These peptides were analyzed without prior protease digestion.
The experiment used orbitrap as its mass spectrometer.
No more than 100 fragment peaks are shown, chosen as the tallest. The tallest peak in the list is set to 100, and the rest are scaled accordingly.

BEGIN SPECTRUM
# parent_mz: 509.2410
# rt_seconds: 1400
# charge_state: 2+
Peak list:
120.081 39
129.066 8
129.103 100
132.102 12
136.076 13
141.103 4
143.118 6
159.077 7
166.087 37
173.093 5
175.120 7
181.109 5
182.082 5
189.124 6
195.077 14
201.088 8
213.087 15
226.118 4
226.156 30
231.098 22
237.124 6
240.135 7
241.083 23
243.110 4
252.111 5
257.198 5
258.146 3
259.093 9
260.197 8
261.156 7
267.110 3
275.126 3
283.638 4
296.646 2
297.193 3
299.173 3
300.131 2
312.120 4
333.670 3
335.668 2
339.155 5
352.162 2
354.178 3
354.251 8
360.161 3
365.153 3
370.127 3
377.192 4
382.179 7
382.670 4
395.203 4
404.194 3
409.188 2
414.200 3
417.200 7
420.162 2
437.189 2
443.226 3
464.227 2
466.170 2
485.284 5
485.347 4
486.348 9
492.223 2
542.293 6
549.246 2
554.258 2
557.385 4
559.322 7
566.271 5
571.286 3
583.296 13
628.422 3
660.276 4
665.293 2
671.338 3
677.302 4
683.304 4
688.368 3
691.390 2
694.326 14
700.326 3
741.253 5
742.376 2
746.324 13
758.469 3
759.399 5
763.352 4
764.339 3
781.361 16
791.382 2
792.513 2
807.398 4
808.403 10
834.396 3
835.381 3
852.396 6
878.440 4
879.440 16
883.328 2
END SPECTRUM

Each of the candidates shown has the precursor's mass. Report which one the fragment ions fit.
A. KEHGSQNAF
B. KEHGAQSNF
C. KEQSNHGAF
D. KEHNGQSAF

Pick D, KEHNGQSAF.

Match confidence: 0.99
Interpreted peaks: immonium F (120.081), y1 (166.087), y2 (237.124), b2-H2O (240.135), b2 (258.146), b5-NH3^2 (275.126), b5^2 (283.638), internal NGQ (300.131), b6-NH3^2 (339.155), b3-H2O (377.192), b7-H2O^2 (382.179), b7-NH3^2 (382.670), b3 (395.203), internal HNGQ (437.189), b4-NH3 (492.223), b5-NH3 (549.246), b5 (566.271), b6-NH3 (677.302), b6 (694.326), b7-H2O (763.352), b7-NH3 (764.339), b7 (781.361), b8-H2O (834.396), b8-NH3 (835.381), b8 (852.396)